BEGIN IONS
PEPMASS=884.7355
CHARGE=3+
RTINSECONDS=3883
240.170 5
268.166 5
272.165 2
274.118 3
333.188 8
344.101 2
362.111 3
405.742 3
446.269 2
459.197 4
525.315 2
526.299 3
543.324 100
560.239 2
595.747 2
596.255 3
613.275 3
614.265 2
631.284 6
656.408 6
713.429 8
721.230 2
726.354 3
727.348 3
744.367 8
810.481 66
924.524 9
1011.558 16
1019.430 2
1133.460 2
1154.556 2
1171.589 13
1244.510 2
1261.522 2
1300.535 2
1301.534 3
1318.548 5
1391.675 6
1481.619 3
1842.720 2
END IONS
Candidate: WSGQTAIC(cam)DNGAGYC(cam)SNPGIPIGTR
Probability correct: 99%
Runners-up: nothing close
Modifications: carbamidomethylation on C8 and carbamidomethylation on C15
Theoretical neutral mass: 2651.1857 Da
Mass error: -0.4 ppm
Share of listed intensity explained: 96%
Bond coverage: 18 of 24
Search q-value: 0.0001
Protein: Complement factor B (CFB, P00751)
Protein's organism: Homo sapiens
Neutral mass: 2651.185 Da
Assigned peaks: y3 333.188, y4 446.269, y5 543.324, y5²⁺ 272.165, y6 656.408, y7 713.429, y8 810.481, y8²⁺ 405.742, y9 924.524, y10 1011.558, y11 1171.589, y13 1391.675, b2 274.118, b4 459.197, b5 560.239, b6 631.284, b7 744.367, b9 1019.430, b10 1133.460, b12 1261.522, b13 1318.548, b14 1481.619, b17 1842.720, y5-H2O 525.315, y5-NH3 526.299, y11-NH3 1154.556, b6-H2O 613.275, b7-H2O 726.354, b7-NH3 727.348, b12-NH3 1244.510, b13-H2O 1300.535, b13-NH3 1301.534, int PGI 268.166, int C(cam)SN-H2O 344.101, int C(cam)SN 362.111

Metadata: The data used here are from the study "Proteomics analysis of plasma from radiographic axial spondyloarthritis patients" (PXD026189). Taxonomy: Homo sapiens. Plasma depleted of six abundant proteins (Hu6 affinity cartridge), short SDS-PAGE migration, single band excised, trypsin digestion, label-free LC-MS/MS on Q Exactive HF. Recorded for this sample: material: depleted plasma; treatment: adalimumab; clinical group: axial spondyloarthritis, non-responder. The peptides result from digestion with trypsin. Data were collected on Q Exactive HF.